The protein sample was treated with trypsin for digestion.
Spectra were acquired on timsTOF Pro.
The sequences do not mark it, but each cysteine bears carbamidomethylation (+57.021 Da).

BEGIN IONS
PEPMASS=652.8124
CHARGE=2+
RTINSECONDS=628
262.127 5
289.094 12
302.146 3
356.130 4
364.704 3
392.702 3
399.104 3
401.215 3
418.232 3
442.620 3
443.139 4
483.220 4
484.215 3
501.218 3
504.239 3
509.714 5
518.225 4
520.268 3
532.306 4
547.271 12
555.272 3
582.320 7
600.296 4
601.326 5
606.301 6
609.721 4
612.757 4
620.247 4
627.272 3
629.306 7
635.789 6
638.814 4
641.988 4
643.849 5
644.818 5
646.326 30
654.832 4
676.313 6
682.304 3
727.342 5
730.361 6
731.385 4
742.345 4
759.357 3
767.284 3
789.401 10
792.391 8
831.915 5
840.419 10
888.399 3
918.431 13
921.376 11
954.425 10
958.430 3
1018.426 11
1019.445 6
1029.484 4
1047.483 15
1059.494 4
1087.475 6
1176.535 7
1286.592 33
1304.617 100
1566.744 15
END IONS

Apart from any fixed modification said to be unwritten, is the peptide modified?
Nope.

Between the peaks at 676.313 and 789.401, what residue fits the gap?
A difference of 113.088 is observed; it matches leucine or isoleucine (L/I), residue mass 113.084.

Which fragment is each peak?
1304.617 is precursor, 1047.483 is y9, 918.431 is y8, 547.271 is y5, 789.401 is y7, 1176.535 is y10, 629.306 is b5, 676.313 is y6, 1087.475 is b9, 1029.484 is y9-H2O, 958.430 is b8, 418.232 is y4

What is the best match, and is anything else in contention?
- KEEELEEAEAK	confident